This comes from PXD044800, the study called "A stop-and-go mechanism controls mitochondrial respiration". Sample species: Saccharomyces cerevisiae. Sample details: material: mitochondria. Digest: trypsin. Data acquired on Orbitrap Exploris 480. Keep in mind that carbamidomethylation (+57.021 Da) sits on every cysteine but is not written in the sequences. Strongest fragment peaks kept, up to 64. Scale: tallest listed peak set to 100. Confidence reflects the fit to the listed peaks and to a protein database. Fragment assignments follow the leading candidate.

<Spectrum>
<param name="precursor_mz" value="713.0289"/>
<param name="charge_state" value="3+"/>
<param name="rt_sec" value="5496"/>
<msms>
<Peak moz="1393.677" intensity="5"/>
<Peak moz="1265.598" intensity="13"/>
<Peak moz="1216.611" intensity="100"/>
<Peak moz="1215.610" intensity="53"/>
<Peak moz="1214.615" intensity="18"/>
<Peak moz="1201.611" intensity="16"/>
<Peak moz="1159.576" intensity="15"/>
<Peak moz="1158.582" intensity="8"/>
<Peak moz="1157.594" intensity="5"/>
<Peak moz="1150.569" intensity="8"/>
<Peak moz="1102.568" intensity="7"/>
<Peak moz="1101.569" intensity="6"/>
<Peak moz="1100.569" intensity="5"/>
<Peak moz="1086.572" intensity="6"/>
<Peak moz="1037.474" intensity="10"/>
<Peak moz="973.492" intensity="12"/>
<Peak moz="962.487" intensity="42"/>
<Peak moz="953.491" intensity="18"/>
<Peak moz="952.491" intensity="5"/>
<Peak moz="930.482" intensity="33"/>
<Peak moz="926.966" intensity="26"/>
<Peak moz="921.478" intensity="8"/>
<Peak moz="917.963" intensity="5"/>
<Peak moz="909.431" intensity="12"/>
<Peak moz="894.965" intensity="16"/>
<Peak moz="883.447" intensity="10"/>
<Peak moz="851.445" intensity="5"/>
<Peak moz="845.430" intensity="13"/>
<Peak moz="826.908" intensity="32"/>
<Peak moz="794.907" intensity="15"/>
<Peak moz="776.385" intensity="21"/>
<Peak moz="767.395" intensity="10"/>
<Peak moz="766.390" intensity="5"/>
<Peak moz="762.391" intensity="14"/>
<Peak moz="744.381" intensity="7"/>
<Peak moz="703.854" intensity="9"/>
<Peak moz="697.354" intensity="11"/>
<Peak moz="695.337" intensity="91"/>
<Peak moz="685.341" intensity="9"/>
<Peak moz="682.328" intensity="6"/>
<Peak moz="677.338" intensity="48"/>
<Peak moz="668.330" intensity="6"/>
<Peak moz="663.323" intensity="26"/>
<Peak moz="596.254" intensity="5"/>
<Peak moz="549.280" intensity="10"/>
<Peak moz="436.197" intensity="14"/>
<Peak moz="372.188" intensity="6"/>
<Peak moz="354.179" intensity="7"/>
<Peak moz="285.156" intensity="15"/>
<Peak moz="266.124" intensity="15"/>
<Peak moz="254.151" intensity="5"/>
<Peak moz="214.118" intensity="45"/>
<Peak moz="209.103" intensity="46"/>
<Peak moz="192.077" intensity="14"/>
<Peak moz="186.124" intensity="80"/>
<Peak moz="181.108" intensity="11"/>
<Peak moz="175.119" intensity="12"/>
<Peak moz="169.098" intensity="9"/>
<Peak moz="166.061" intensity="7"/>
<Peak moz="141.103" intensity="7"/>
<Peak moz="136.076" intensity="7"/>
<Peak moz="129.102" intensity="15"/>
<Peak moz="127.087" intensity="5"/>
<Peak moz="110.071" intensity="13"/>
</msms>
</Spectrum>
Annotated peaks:
m/z 175.119: y1
m/z 186.124: a2
m/z 214.118: b2
m/z 285.156: b3
m/z 354.179: b4-18
m/z 372.188: b4
m/z 436.197: y3
m/z 549.280: y4
m/z 663.323: y5
m/z 697.354: y11(2+)
m/z 744.381: b8
m/z 762.391: y6
m/z 776.385: y13(2+)
m/z 794.907: b15(2+)
m/z 826.908: y14(2+)
m/z 845.430: y7-64
m/z 851.445: b16(2+)
m/z 883.447: y15(2+)
m/z 894.965: y16-64(2+)
m/z 909.431: y7
m/z 917.963: y16-18(2+)
m/z 926.966: y16(2+)
m/z 930.482: y17-64(2+)
m/z 962.487: y17(2+)
m/z 973.492: y8-64
m/z 1086.572: y9-64
m/z 1150.569: y9
m/z 1265.598: y10
m/z 1393.677: y11
Proposed peptides:
* NVASLTGTKDLQM[Oxidation]VNITCR [very strong]
Formula: C87H153N27O31S2 | Calculated monoisotopic mass: 2136.0667 Da | Mass error: -0.9 ppm | Intensity explained: 46% | Bonds covered: 14 of 18 | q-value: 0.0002 | Observed mass: 2136.065 Da